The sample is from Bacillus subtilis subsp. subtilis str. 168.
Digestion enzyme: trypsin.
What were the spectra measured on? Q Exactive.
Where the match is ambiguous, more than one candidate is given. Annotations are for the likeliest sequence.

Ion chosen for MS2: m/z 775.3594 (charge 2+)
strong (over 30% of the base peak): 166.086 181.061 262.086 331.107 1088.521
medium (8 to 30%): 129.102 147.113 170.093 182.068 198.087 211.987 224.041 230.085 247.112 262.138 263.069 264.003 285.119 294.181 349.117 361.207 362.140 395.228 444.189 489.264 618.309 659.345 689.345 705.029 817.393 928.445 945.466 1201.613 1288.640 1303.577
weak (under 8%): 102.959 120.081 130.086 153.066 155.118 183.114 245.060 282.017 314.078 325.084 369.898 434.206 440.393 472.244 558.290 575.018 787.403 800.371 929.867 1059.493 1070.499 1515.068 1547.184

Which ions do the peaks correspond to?
147.113 = y1, 262.138 = y2, 361.207 = y3, 489.264 = y4, 618.309 = y5, 689.345 = y6, 817.393 = y7, 945.466 = y8, 1088.521 = y9, 1201.613 = y10, 1288.640 = y11, 262.086 = b2, 349.117 = b3, 129.102 = y1-H2O, 130.086 = y1-NH3, 472.244 = y4-NH3, 800.371 = y7-NH3, 928.445 = y8-NH3, 1070.499 = y9-H2O, 198.087 = b2-CH4SO, 245.060 = b2-NH3, 285.119 = b3-CH4SO, 331.107 = b3-H2O, 444.189 = b4-H2O

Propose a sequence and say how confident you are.
NM(+15.99)SIE(+14.02)QQAEQVDK
Est. probability: 0.90